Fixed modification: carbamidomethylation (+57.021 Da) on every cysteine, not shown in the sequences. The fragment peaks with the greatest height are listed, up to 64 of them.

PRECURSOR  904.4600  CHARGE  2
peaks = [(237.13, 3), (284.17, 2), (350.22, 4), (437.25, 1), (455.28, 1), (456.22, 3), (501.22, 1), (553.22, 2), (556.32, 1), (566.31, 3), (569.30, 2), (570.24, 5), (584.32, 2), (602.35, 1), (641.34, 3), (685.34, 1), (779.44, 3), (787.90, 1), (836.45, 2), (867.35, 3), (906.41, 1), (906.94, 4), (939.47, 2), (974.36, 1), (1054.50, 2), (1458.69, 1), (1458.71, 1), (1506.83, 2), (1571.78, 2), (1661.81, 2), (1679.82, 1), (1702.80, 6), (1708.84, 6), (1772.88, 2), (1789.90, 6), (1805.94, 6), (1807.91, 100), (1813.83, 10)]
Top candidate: VHLSFGLDCPILGDHK
Probability correct: 0.99
Modifications: only the fixed ones; Precursor error: -1.8 ppm; Explained intensity: 70%; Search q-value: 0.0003; Organism: Mus musculus
Annotated peaks:
ion	m/z
y2 +HK	284.17
y4 +GD	456.22
y5 +L	569.30
y7 +PI	779.44
y8 +C	939.47
y9 +D	1054.50
y13	1458.71
y14 +L	1571.78
y15 +H	1708.84
b2 +VH	237.13
b3 +L	350.22
b4 +S	437.25
b5 +F	584.32
b6 +G	641.34
b15	1661.81
b5-H2O	566.31
a5	556.32
precursor	1807.91

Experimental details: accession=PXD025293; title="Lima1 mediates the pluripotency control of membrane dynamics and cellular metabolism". This sample is of Mus musculus origin. Sample conditions: treatment: proximity-dependent biotinylation of Lima1 interactors; extract: anti-biotin antibody enrichment of biotinylated peptides. Protein cleavage by trypsin. The measurements were made on timsTOF Pro. These are deconvoluted peaks, so an ion of higher charge, the precursor included, can appear at its 1+ m/z.